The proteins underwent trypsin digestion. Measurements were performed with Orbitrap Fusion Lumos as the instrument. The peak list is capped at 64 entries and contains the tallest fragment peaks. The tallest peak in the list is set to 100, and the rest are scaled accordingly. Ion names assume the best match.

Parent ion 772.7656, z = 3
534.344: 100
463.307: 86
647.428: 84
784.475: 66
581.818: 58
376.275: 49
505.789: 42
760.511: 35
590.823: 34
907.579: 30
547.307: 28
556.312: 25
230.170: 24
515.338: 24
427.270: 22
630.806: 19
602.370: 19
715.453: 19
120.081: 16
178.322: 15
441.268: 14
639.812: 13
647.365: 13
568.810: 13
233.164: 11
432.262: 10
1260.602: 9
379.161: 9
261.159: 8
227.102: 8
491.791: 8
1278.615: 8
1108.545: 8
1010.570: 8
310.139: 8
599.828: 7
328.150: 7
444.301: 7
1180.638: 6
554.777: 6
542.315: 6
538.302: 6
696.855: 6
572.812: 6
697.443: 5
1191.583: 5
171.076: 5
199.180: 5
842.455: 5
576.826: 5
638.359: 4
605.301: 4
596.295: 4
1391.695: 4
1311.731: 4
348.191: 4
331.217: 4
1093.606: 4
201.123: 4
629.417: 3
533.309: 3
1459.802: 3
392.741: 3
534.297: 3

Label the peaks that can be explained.
376.28 (y1 +K(tmt)), 463.31 (y2 +S), 534.34 (y3 +A), 647.43 (y4 +I), 760.51 (y5 +I), 907.58 (y6 +F), 331.22 (b1 +(tmt)-T), 444.30 (b2 +L), 515.34 (b3 +A), 602.37 (b4 +S), 715.45 (b5 +L), 1108.55 (b8 +S(ph)PE), 629.42 (y4-H2O), 697.44 (b5-H2O), 784.48 (b6-H3PO4), 1010.57 (b8-H3PO4), 1191.58 (b9-H2O), 1278.62 (b10-H2O), 1311.73 (b11-H3PO4), 1391.70 (b11-H2O), 201.12 (internal SL), 227.10 (internal PE), 233.16 (internal LF-CO), 261.16 (internal LF), 310.14 (internal PET-H2O), 328.15 (internal PET), 348.19 (internal SLF), 120.08 (imm F), 230.17 (whole tag)

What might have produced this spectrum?
(tmt)-TLASLS(ph)PETSLFIIASK(tmt)
Assignment confidence: 99%

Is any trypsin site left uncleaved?
Zero.

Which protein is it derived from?
Glucose-6-phosphate isomerase (Gpi, P06745), residues 195 to 211 (shared; other genes: 1).